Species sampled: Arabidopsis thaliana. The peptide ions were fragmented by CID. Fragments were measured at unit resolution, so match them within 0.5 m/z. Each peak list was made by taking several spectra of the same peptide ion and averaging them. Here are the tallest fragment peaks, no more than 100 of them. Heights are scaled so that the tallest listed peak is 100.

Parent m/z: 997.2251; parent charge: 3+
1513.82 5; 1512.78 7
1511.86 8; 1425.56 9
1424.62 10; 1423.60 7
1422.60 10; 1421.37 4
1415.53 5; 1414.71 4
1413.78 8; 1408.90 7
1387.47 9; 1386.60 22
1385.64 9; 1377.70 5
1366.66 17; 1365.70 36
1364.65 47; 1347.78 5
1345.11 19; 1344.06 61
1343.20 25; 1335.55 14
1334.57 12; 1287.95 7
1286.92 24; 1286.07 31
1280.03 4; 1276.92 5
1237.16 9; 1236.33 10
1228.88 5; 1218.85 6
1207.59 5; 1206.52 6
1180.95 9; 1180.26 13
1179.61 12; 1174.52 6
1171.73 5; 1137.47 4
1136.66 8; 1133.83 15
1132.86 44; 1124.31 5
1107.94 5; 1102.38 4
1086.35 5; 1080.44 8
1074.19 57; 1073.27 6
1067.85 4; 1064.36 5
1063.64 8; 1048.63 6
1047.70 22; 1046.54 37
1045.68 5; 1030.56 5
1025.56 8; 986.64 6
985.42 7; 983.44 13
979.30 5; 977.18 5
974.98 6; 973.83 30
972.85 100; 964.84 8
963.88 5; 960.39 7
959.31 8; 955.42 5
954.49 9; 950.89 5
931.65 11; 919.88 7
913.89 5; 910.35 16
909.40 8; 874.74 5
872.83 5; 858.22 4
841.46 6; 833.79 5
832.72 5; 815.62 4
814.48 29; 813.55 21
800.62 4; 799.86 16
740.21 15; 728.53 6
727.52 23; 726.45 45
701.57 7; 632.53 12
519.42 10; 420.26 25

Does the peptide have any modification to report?
Modified: yes (an iTRAQ 8-plex tag on the N-terminus and an iTRAQ 8-plex tag on K8).

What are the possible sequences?
  [iTRAQ8plex]-DVISIVDK[iTRAQ8plex]FPNQALDFYGALR - 0.99

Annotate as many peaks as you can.
420.26 (b1+) | 519.42 (b2+) | 632.53 (b3+) | 726.45 (y6+) | 727.52 (y6+ M+1) | 740.21 (b8++) | 813.55 (b9++) | 814.48 (b5-H2O+) | 815.62 (b5-H2O+ M+1) | 841.46 (y7+) | 931.65 (b6+) | 954.49 (y8+) | 955.42 (y8+ M+1) | 972.85 (y14++) | 983.44 (b12++) | 1025.56 (y9+) | 1046.54 (b7+) | 1047.70 (b7+ M+1) | 1132.86 (b15++) | 1179.61 (y18++) | 1236.33 (y19++) | 1286.07 (y20++) | 1364.65 (y12+) | 1365.70 (y12+ M+1) | 1511.86 (y13+) | 1512.78 (y13+ M+1)

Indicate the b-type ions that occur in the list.
b1, b2, b3, b6, b7, b8, b9, b12 and b15.